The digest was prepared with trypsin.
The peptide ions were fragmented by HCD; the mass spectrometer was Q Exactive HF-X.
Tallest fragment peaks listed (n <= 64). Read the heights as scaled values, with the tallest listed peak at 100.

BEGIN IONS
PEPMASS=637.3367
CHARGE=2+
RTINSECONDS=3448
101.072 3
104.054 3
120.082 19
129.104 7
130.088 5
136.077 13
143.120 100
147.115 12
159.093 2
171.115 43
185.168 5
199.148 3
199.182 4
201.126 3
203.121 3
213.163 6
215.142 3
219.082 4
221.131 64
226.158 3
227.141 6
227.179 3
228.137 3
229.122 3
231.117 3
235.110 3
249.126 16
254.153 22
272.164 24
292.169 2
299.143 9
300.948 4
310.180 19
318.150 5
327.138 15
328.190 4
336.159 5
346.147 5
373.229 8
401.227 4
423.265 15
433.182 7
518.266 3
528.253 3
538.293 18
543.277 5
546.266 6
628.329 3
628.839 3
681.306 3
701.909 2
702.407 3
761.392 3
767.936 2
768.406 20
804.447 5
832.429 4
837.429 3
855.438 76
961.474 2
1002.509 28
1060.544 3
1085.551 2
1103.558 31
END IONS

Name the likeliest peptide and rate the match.
GITFSMVDLYK [99%]

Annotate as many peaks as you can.
104.054 -> imm M, 120.082 -> imm F, 129.104 -> y1-H2O, 130.088 -> y1-NH3, 136.077 -> imm Y, 143.120 -> a2, 147.115 -> y1, 171.115 -> b2, 201.126 -> internal DL-CO, 215.142 -> internal IT, 219.082 -> internal SM, 221.131 -> internal TF-CO, 229.122 -> internal DL, 231.117 -> internal MV, 235.110 -> internal FS, 249.126 -> internal TF, 254.153 -> b3-H2O, 272.164 -> b3, 292.169 -> y2-H2O, 310.180 -> y2, 318.150 -> internal SMV, 328.190 -> internal VDL, 336.159 -> internal TFS, 346.147 -> internal MVD, 401.227 -> b4-H2O, 423.265 -> y3, 433.182 -> internal SMVD, 538.293 -> y4, 543.277 -> y9-H2O^2+, 628.329 -> precursor-H2O^2+, 768.406 -> y6, 837.429 -> y7-H2O, 855.438 -> y7, 1002.509 -> y8, 1085.551 -> y9-H2O, 1103.558 -> y9

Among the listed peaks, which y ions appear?
y1, y2, y3, y4, y6, y7, y8 and y9.

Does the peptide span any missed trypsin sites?
There are none.

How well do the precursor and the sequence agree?
With a calculated m/z of 637.3285, the error comes to +12.9 ppm.